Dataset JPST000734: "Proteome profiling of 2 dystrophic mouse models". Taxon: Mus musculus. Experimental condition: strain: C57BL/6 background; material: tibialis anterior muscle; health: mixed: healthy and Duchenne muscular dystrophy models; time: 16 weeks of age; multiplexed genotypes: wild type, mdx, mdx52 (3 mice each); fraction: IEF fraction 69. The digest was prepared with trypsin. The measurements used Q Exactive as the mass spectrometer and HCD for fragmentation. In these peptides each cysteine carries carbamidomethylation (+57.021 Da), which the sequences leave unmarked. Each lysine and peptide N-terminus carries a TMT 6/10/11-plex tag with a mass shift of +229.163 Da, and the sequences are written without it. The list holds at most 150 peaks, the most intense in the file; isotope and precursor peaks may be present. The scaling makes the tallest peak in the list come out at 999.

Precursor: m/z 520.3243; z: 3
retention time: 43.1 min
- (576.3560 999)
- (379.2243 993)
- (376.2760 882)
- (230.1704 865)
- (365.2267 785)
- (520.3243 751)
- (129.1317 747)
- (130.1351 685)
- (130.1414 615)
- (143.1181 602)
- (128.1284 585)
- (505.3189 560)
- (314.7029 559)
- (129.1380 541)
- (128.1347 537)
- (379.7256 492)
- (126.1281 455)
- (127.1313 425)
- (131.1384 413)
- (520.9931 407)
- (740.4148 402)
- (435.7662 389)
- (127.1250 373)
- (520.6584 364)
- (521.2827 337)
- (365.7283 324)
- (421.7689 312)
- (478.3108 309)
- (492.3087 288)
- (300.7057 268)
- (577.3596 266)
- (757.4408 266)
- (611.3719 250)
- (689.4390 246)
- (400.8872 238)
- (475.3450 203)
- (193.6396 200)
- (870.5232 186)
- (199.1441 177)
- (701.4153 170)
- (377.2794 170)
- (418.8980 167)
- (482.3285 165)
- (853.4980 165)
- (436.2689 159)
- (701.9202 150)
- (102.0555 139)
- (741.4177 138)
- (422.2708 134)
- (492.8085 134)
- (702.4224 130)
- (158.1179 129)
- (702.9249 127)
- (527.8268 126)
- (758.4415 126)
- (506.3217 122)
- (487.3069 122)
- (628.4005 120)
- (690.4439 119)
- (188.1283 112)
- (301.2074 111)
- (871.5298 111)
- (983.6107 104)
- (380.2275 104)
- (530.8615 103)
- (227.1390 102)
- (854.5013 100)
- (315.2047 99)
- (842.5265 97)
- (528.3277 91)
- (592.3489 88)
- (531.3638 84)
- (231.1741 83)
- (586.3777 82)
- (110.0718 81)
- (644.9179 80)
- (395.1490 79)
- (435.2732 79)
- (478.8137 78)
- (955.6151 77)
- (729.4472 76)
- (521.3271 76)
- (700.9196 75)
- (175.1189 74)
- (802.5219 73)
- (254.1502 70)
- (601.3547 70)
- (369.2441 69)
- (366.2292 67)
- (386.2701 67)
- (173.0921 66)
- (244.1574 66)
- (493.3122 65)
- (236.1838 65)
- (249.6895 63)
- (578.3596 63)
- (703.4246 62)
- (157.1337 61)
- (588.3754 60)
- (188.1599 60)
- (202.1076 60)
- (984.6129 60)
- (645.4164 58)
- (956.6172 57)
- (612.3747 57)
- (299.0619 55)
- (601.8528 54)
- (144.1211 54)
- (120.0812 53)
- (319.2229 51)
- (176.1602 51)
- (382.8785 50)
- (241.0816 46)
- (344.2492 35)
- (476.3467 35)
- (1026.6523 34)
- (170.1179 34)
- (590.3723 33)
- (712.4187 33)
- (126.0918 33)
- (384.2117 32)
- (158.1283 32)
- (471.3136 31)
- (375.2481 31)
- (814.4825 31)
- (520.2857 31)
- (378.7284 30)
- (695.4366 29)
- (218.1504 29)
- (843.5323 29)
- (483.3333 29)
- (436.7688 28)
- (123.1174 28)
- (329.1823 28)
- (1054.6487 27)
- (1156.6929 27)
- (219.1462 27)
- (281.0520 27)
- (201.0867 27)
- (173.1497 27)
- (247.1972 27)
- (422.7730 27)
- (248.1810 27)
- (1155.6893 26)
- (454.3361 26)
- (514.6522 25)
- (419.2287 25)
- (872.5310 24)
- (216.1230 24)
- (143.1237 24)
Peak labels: 576.3560: y(3) | 379.2243: b(4) 2+ | 376.2760: y(1) | 230.1704: cleaved tag | 520.3243: prec 3+ | 129.1317: tag reporter | 130.1351: tag reporter | 130.1414: tag reporter | 128.1284: tag reporter | 505.3189: y(2) | 314.7029: b(3) 2+ | 129.1380: tag reporter | 128.1347: tag reporter | 379.7256: b(4) 2+ M+1 | 126.1281: tag reporter | 127.1313: tag reporter | 131.1384: tag reporter | 520.9931: prec 3+ M+2 | 740.4148: b(4)-NH3 | 435.7662: b(5) 2+ | 127.1250: tag reporter | 520.6584: prec 3+ M+1 | 492.3087: b(6) 2+ | 577.3596: y(3) M+1 | 757.4408: b(4) | 611.3719: b(3)-NH3 | 689.4390: y(4) | 193.6396: b(1) 2+ | 870.5232: b(5) | 377.2794: y(1) M+1 | 482.3285: b(2)-NH3 | 853.4980: b(5)-NH3 | 436.2689: b(5) 2+ M+1 | 102.0555: Imm-E | 741.4177: b(4)-NH3 M+1 | 492.8085: b(6) 2+ M+1 | 527.8268: b(7) 2+ | 758.4415: b(4) M+1 | 506.3217: y(2) M+1 | 487.3069: y(2)-H2O | 628.4005: b(3) | 690.4439: y(4) M+1 | 871.5298: b(5) M+1 | 983.6107: b(6) | 380.2275: b(4) 2+ M+2 | 854.5013: b(5)-NH3 M+1 | 315.2047: b(3) 2+ M+1 | 842.5265: a(5) | 528.3277: b(7) 2+ M+1 | 592.3489: b(8) 2+ | 231.1741: cleaved tag M+1 | 955.6151: a(6) | 729.4472: a(4) | 521.3271: prec 3+ M+3 | 802.5219: y(5) | 386.2701: b(1) | 173.0921: internal-AE-CO | 244.1574: y(2)-H2O 2+ | 493.3122: b(6) 2+ M+2 | 578.3596: y(3) M+2 | 984.6129: b(6) M+1 | 956.6172: a(6) M+1 | 612.3747: b(3)-NH3 M+1 | 1026.6523: a(7) | 843.5323: a(5) M+1 | 483.3333: b(2)-NH3 M+1 | 436.7688: b(5) 2+ M+2 | 1054.6487: b(7) | 1156.6929: y(8)-H2O M+1 | 201.0867: internal-AE | 1155.6893: y(8)-H2O | 514.6522: prec-NH3 3+ | 872.5310: b(5) M+2
Shortlist:
1. RIEELLAEK (confidence 0.99)
Modified residues: only the fixed ones; Calculated mass: 1557.9496 Da; Matched intensity: 71%; Backbone bonds with an ion: 7 of 8; Source protein: NEDD8-activating enzyme E1 catalytic subunit (Uba3, Q8C878); Position in protein: 13-21; Organism: Mus musculus; Measured neutral mass: 1557.951 Da